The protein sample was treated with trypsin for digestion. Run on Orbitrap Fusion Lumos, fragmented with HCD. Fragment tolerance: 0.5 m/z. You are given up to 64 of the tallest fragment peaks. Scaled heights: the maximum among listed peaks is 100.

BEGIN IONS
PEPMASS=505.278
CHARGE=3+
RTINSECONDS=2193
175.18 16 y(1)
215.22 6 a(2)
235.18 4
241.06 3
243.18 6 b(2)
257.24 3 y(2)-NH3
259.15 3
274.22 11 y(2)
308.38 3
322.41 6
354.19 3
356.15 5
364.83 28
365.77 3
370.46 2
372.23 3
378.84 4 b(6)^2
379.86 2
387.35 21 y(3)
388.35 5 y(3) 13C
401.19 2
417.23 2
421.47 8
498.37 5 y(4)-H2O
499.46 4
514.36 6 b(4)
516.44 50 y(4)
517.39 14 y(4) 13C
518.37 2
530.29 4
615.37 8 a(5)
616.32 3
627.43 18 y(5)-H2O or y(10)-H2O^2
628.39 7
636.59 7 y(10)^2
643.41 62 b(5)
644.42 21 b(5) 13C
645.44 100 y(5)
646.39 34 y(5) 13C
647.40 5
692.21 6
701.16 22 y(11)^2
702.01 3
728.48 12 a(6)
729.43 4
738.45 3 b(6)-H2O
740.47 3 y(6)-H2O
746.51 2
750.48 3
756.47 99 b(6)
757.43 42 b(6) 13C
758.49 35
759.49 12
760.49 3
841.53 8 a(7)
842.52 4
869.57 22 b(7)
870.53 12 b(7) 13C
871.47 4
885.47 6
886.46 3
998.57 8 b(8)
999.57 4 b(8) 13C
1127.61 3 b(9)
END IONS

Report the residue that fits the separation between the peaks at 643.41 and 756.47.
Between the peaks lies a gap of 113.06, matching leucine or isoleucine (L/I), for which the residue mass is 113.08.

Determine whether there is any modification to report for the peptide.
No modifications to list.

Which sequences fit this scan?
  IERDELLEELVR, 99%

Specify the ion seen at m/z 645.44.
That peak, m/z 645.44, is y(5): the last 5 residues (EELVR), charge 1+.

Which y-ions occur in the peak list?
y1, y2, y3, y4, y5, y10 and y11.